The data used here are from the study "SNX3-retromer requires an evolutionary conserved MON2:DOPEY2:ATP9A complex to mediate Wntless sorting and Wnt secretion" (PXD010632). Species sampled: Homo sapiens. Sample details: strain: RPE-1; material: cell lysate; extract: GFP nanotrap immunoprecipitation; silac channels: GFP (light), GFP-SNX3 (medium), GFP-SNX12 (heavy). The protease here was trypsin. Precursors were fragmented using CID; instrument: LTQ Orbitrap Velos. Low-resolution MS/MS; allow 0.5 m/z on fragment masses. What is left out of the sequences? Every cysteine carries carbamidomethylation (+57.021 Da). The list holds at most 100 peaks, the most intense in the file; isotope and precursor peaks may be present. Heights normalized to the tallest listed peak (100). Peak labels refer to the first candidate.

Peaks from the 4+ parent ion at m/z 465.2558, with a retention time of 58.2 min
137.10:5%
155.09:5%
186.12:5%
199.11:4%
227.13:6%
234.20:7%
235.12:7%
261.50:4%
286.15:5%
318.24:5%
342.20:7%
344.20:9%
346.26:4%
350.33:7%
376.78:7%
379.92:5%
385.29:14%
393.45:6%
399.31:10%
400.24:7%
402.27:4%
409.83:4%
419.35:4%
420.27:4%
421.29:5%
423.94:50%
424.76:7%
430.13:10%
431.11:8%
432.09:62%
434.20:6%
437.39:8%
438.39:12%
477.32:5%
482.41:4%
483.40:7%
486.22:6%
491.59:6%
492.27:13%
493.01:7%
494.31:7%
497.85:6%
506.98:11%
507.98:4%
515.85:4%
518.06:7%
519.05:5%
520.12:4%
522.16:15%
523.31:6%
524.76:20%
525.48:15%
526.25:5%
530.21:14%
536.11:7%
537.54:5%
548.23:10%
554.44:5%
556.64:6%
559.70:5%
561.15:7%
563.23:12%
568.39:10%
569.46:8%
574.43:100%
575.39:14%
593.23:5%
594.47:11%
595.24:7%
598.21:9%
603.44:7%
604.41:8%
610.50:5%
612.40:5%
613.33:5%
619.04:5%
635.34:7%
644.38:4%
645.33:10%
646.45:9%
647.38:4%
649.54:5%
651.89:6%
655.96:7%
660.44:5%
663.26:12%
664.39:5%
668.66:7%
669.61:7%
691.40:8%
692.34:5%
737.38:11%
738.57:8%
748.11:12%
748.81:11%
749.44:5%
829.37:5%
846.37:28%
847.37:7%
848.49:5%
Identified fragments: 155.09 (y1) | 286.15 (y2) | 385.29 (y3) | 399.31 (y10 3+) | 423.94 (y7 2+) | 477.32 (b4) | 506.98 (b9 2+) | 522.16 (y4) | 523.31 (y4 13C) | 530.21 (y9 2+ or b5-H2O) | 548.23 (b5) | 574.43 (y15 3+) | 598.21 (y10 2+) | 635.34 (y5) | 645.33 (b6-H2O) | 663.26 (b6) | 664.39 (b6 13C) | 691.40 (y12 2+) | 737.38 (b13 2+) | 748.11 (y13 2+) | 749.44 (y6) | 846.37 (y7) | 847.37 (y7 13C)
Leading candidate: HPELADK[Label:13C(6)15N(2)]NVPNLHVMK[Label:13C(6)15N(2)]
Confidence in the match: 99%
Molecular formula: C69[13C]12H132N20[15N]4O23S | Calculated mass: 1856.9902 Da | Precursor error: +2.1 ppm | Intensity explained: 38% | Bond coverage: 12 of 15 | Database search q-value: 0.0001 | Neutral mass: 1856.994 Da